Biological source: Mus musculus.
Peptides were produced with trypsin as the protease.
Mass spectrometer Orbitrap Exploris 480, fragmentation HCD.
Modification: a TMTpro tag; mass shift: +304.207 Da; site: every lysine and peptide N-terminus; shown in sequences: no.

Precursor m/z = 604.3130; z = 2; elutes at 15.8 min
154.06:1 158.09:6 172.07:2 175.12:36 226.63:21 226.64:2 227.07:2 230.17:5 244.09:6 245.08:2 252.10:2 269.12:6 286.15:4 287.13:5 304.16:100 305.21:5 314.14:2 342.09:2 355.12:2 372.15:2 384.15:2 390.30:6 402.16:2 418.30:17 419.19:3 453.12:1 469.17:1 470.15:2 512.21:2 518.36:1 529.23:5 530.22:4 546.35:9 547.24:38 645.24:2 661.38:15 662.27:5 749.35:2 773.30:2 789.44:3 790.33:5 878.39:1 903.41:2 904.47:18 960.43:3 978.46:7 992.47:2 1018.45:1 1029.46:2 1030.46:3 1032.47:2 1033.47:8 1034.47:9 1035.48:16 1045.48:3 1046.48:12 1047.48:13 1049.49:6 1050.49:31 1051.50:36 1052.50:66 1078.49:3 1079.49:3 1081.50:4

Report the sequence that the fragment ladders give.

Taking the precursor at m/z 604.3130 with its charge of 2+, we get a neutral mass of 1206.611 Da.

For the y series, read from the C-terminus and start from water plus a proton (19.018):
y1 175.12: +156.10 = R
y2 304.16: +129.04 = E
y3 419.19: +115.03 = D
y4 547.24: +128.05 = Q
y5 662.27: +115.03 = D
y6 790.33: +128.06 = Q
Mass difference, last y ion to MH+: 417.29 = L/I with the terminal +304.21

From a start of one proton (1.007), the b ions read from the N-terminal end:
b1 418.30: +417.29 = L/I with the terminal +304.21
b2 546.35: +128.05 = Q
b3 661.38: +115.03 = D
b4 789.44: +128.06 = Q
b5 904.47: +115.03 = D
Last b ion to MH+ minus water: 285.14 = tentatively E + R, or V + W, order unknown

The matched sequence, LQDQDER, has a theoretical mass of 1206.617 Da. The masses do not tell L from I, so that choice is not read from the ladders.

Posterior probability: 0.99
Labelled peaks: y1-NH3+ = 158.09 | y1+ = 175.12 | internal DE-H2O = 227.07 | internal QD = 244.09 | internal DE = 245.08 | y2-H2O+ = 286.15 | y2-NH3+ = 287.13 | y2+ = 304.16 | intact tag = 305.21 | internal QDQ = 372.15 | a1+ = 390.30 | y3-NH3+ = 402.16 | b1+ = 418.30 | y3+ = 419.19 | a2+ = 518.36 | y4-H2O+ = 529.23 | y4-NH3+ = 530.22 | b2+ = 546.35 | y4+ = 547.24 | y5-NH3+ = 645.24 | b3+ = 661.38 | y5+ = 662.27 | y6-NH3+ = 773.30 | b4+ = 789.44 | y6+ = 790.33 | b5+ = 904.47